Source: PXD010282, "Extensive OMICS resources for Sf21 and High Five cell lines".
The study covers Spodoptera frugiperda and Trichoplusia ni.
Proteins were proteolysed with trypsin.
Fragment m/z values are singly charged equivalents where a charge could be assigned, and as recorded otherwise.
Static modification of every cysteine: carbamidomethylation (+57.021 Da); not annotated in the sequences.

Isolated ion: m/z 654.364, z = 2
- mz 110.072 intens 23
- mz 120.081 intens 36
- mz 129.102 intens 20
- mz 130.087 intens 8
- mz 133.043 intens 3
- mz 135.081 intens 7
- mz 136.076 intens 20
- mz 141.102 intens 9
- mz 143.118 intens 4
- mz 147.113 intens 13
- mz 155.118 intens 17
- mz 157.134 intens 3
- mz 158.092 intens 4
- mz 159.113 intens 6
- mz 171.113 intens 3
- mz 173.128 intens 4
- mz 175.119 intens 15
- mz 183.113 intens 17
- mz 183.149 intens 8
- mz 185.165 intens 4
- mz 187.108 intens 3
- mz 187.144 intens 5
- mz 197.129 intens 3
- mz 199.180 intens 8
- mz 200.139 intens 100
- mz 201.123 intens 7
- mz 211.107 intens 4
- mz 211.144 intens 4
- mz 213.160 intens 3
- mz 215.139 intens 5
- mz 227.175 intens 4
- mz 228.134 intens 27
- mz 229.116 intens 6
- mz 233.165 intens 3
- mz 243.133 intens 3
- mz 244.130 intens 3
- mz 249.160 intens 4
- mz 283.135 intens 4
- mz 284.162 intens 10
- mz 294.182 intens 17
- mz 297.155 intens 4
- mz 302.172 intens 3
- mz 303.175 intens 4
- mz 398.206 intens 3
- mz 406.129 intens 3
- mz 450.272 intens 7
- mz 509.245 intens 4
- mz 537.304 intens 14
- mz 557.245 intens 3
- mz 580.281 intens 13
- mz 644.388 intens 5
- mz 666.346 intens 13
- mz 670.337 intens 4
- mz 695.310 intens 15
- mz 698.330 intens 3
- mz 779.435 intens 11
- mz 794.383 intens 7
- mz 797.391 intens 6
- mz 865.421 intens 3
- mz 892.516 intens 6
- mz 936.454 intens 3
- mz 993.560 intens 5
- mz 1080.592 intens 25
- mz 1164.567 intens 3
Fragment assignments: y1 +K at 147.11; y2 +F at 294.18; y4 +GV at 450.27; y5 +S at 537.30; y6 +E at 666.35; y7 +I at 779.44; y8 +L at 892.52; y9 +T at 993.56; y10 +S at 1080.59; b2 +NI at 228.13; y1-H2O at 129.10; y1-NH3 at 130.09; b2-NH3 at 211.11; b3-H2O at 297.16; b4-H2O at 398.21; a2 at 200.14; int. IS-CO at 173.13; int. IS-H2O at 183.11; int. TL-CO at 187.14; int. TL-H2O at 197.13; int. LI-CO at 199.18; int. IS at 201.12; int. TL at 215.14; int. LI at 227.18; int. IE at 243.13; int. SGV at 244.13; int. IST-H2O at 284.16; int. IST at 302.17; Imm-F at 120.08
Candidate: NISTLIESGVFK
How sure: 99%
Modifications: none
Explained intensity: 63%
Backbone bonds with an ion: 9 of 11
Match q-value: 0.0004
Protein match: Anaphase-promoting complex subunit 4 (SFRICE_006498, A0A2H1VIF7)
Species: Spodoptera frugiperda
Order not shown by the fragments: N1-I2, G9-V10